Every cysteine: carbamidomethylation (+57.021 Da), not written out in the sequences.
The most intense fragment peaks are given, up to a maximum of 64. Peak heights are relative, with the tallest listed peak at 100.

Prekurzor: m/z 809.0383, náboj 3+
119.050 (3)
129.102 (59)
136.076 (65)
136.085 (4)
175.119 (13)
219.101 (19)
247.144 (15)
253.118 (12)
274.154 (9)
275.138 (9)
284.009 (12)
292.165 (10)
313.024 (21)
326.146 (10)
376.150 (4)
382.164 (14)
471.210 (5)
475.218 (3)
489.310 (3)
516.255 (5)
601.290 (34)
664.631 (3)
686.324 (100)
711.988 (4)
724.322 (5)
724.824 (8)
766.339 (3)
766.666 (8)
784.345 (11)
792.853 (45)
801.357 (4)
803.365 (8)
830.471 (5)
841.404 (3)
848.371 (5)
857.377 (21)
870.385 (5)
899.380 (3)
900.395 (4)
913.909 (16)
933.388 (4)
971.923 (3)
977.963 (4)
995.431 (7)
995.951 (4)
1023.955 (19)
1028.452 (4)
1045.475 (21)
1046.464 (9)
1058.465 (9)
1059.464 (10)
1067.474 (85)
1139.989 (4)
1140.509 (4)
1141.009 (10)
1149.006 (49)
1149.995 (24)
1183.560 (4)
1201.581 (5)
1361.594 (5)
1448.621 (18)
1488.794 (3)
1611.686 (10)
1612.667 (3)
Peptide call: KYSGYLEHMDRPFDSNYFR
Assignment confidence: 99%
Alternatives: none
PTMs: none
Elemental formula: C110H153N29O32S
Precursor mass error: -1.1 ppm
Share of listed intensity explained: 67%
Organism: Homo sapiens
Order not shown by the fragments: Y5-L6, M9-D10, P12-F13, N16-F18
Peak identities: 686.324 (y5); 1067.474 (y17^2); 136.076 (immonium Y); 1149.006 (y18^2); 792.853 (y12^2); 601.290 (y9^2); 857.377 (y13^2); 1045.475 (y8); 1023.955 (y16^2); 913.909 (b15^2); 175.119 (y1); 784.345 (y12-NH3^2); 1141.009 (y18-NH3^2 M+1); 292.165 (b2); 1058.465 (y17-H2O^2); 275.138 (b2-NH3); 274.154 (b2-H2O); 803.365 (p-NH3^3); 724.824 (y11^2 M+1); 995.431 (y15^2); 724.322 (y11^2); 516.255 (int DRPF); 1201.581 (y9); 870.385 (b14^2); 848.371 (y13-H2O^2); 1140.509 (y18-NH3^2); 711.988 (y17^3); 1183.560 (y9-H2O); 1028.452 (y8-NH3); 801.357 (y6); 1139.989 (y18-H2O^2); 841.404 (b7); 766.339 (y18^3)

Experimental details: The analysed material came from Homo sapiens. The experiment used HCD for fragmentation.